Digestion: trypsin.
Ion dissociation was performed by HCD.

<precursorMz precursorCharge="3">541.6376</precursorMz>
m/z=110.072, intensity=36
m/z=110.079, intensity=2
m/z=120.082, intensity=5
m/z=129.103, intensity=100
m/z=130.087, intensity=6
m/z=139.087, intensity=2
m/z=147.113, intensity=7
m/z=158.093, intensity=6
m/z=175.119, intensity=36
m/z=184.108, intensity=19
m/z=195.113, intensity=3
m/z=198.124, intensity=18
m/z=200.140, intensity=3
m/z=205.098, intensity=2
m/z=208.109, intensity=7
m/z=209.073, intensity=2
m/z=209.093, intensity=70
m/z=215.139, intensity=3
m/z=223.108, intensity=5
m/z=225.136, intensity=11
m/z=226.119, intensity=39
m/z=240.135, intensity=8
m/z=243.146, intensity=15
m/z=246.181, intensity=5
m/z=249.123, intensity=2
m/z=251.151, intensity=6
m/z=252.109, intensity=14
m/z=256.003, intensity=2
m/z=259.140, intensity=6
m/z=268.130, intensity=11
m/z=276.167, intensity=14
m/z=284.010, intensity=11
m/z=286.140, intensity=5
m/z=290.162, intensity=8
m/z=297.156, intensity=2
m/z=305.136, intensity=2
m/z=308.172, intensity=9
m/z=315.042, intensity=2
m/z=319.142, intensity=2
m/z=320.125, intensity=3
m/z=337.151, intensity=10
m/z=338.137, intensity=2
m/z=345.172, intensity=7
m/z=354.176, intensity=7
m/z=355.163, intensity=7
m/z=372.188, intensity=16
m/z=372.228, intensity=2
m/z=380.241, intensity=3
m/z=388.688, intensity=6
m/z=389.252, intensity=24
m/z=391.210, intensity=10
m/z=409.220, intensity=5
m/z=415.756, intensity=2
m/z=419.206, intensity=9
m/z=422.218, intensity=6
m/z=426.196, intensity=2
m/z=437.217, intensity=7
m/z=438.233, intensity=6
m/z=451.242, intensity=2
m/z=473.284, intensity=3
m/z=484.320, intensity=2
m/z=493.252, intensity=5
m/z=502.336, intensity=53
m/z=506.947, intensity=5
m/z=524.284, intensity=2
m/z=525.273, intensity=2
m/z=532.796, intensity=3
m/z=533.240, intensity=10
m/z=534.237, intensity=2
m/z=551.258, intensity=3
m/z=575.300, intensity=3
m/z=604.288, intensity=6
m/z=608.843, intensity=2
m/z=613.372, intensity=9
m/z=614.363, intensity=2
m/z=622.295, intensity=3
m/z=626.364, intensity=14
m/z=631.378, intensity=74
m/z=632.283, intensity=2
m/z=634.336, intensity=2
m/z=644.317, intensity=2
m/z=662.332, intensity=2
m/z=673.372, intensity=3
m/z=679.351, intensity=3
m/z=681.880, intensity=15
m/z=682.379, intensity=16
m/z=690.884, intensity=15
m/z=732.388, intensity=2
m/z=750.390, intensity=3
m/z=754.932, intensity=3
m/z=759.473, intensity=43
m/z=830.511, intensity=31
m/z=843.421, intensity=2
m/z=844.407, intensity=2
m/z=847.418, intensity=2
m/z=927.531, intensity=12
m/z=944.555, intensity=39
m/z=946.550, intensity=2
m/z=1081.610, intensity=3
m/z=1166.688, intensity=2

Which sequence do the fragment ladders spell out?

The precursor ion (m/z 541.6376, charge 3+) has a neutral mass of 1621.891 Da.

From the C-terminus, the y series, with water plus one proton (19.018) as its origin:
y1 175.119: +156.101 = R
y2 276.167: +101.048 = T
y3 389.252: +113.085 = L/I
y4 502.336: +113.084 = L/I
y5 631.378: +129.042 = E
y6 759.473: +128.095 = K
y7 830.511: +71.038 = A
y8 944.555: +114.044 = N
y9 1081.610: +137.055 = H
The last y ion falls 541.29 short of MH+, which corresponds to unidentified residues

The b series is read from the N-terminus and starts from a proton (1.007):
b2 243.146: +242.139 = a gap (could be E + L/I, or K + N, in either order)
b3 372.188: +129.042 = E
b 679.351: +307.163 = unidentified residues

From b 372.188, y 1081.610 and the neutral mass: 170.11 = a gap (could be A + V, or G + L/I, in either order)

Combined: (242.139 Da)E(170.11 Da)HNAKELLTR. These steps give only the mass of each gap. Any L could be I.

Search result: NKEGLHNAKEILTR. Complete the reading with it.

- NK: calculated 242.138, observed 242.139
- GL: calculated 170.106, observed 170.11
The peptide's calculated mass is 1621.890 Da.

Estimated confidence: secure, 99%
Fragment annotation:
- H immonium, 110.072
- y1-NH3, 158.093
- y1, 175.119
- AK internal, 200.140
- LT internal, 215.139
- b2-H2O, 225.136
- b2-NH3, 226.119
- b2, 243.146
- LH internal, 251.151
- HN internal, 252.109
- y2-NH3, 259.140
- y2, 276.167
- GLH internal, 308.172
- b3-H2O, 354.176
- b3-NH3, 355.163
- b3, 372.188
- y3-NH3, 372.228
- y6^2, 380.241
- b7-NH3^2, 388.688
- y3, 389.252
- y7^2, 415.756
- GLHN internal, 422.218
- EGLH internal, 437.217
- HNAK internal, 451.242
- y4-H2O, 484.320
- y4, 502.336
- b5-H2O, 524.284
- b5-NH3, 525.273
- y9-NH3^2, 532.796
- y5-H2O, 613.372
- y11^2, 626.364
- y5, 631.378
- b6-NH3, 662.332
- b6, 679.351
- y12-H2O^2, 681.880
- y12-H2O^2 iso1, 682.379
- y12^2, 690.884
- y13^2, 754.932
- y6, 759.473
- y7, 830.511
- y8-NH3, 927.531
- y8, 944.555
- y9, 1081.610